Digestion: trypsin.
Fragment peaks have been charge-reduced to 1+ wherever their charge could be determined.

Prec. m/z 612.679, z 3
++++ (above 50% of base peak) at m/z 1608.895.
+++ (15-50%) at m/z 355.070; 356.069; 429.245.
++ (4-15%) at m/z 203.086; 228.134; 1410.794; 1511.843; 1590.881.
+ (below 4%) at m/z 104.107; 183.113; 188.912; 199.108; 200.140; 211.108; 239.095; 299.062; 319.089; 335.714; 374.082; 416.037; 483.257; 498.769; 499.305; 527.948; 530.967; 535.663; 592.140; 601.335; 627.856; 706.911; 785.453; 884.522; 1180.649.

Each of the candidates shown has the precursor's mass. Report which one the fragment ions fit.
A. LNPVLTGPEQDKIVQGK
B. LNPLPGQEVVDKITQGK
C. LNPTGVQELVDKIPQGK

LNPTGVQELVDKIPQGK, choice C.

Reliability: 99%
Fragment matches: 429.245 y4, 335.714 y6++, 785.453 y7, 884.522 y8, 499.305 y9++, 627.856 y11++, 1410.794 y13, 1511.843 y14, 1608.895 y15, 228.134 b2, 483.257 b5, 1590.881 y15-H2O, 211.108 b2-NH3, 200.140 a2, 199.108 int PT